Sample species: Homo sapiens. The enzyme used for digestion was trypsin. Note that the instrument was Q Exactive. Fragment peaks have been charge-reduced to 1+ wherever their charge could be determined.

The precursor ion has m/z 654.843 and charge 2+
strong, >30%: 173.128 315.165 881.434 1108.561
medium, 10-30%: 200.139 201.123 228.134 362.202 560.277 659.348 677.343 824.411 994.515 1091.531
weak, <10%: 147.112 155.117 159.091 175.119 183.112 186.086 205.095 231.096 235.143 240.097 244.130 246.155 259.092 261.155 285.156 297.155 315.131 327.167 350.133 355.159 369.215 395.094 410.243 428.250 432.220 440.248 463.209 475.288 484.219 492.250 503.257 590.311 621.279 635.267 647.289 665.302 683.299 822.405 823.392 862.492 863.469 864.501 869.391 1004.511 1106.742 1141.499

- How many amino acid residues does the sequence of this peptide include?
  It has 12 residues.

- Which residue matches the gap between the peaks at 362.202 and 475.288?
  With a residue mass of 113.084, leucine or isoleucine (L/I) matches the gap of 113.086.

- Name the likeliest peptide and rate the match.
  SINLGFSDLTNK, 99%

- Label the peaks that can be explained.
  m/z 147.11: y(1)+
m/z 261.16: y(2)+
m/z 362.20: y(3)+
m/z 475.29: y(4)+
m/z 590.31: y(5)+
m/z 677.34: y(6)+
m/z 824.41: y(7)+
m/z 881.43: y(8)+
m/z 994.52: y(9)+
m/z 1108.56: y(10)+
m/z 201.12: b(2)+
m/z 315.17: b(3)+
m/z 428.25: b(4)+
m/z 244.13: y(2)-NH3+
m/z 432.22: y(8)-H2O++
m/z 1091.53: y(10)-NH3+
m/z 183.11: b(2)-H2O+
m/z 297.16: b(3)-H2O+
m/z 410.24: b(4)-H2O+
m/z 173.13: a(2)+
m/z 200.14: int(IN-CO)
m/z 205.10: int(GF)
m/z 228.13: int(IN)
m/z 285.16: int(NLG)
m/z 350.13: int(FSD)

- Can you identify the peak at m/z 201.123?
  Ion: b(2)+. m/z: 201.123. Corresponds to the first 2 residues (SI), charge 1+.

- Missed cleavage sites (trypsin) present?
  Zero.

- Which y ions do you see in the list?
  y1, y2, y3, y4, y5, y6, y7, y8, y9 and y10.

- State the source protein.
  FACT complex subunit SPT16 (SUPT16H, Q9Y5B9), residues 378 to 389.